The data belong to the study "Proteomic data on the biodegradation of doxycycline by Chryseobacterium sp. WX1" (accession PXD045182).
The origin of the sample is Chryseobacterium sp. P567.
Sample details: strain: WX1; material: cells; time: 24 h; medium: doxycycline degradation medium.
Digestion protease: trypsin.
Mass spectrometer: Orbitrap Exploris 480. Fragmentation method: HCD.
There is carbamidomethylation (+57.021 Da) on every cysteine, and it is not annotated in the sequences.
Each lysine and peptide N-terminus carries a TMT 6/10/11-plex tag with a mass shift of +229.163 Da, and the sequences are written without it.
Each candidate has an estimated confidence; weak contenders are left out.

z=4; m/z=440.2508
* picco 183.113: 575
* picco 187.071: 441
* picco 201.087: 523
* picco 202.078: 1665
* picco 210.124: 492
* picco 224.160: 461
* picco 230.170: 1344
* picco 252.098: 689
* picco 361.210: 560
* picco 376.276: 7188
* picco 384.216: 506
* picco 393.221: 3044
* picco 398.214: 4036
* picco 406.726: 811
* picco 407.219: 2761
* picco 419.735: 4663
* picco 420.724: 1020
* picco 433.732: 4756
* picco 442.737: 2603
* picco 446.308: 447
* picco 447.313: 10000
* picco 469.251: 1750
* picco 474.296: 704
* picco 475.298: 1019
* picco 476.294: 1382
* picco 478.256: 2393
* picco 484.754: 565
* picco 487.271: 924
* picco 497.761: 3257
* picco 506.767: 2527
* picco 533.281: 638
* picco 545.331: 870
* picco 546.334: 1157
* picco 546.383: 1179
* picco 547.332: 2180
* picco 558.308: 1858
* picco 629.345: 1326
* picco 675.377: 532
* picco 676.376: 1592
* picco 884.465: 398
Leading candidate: DAAAAT(-h2o)TAAGAEVAK
Chance of being right: 0.45
Close rivals: DAAAATT(-h2o)AAGAEVAK, 0.45
Positional isomers that this scan does not fully resolve.
Annotated peaks, assuming the first: 376.276 -> y1 | 447.313 -> y2 | 224.160 -> y2 2+ | 546.383 -> y3 | 487.271 -> b3 | 558.308 -> b4 | 629.345 -> b5 | 884.465 -> b8 | 230.170 -> cleaved tag